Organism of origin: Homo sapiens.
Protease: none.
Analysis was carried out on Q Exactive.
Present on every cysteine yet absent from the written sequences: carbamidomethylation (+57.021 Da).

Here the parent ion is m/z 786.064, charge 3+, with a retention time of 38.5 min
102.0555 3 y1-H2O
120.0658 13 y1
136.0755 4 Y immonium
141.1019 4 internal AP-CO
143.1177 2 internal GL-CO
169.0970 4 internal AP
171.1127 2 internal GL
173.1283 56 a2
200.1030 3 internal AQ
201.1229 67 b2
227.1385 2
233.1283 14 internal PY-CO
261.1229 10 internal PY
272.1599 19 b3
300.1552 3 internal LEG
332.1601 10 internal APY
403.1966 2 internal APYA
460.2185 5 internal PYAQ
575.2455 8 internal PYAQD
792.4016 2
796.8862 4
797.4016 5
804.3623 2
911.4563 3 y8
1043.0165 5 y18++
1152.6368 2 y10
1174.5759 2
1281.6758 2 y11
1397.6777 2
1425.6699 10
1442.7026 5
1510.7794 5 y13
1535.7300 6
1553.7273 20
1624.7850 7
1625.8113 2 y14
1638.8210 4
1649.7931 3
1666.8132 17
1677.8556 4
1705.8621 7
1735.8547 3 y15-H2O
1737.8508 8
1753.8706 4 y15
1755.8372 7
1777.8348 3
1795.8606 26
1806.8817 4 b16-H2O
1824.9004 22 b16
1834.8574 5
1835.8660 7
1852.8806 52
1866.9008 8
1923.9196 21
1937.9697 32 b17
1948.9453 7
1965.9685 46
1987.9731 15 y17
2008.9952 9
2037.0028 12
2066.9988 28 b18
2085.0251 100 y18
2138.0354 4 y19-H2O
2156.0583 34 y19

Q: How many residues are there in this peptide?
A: 21 residues.

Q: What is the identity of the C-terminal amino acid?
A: T, that is, threonine.

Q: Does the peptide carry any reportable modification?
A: The answer is no.

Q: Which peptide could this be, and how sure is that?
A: {"SLAPYAQDTQEKLNHQLEGLT": "99%"}

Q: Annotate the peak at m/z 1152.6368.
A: The peak at m/z 1152.6368 belongs to y10, i.e. the last 10 residues (KLNHQLEGLT), charge 1+.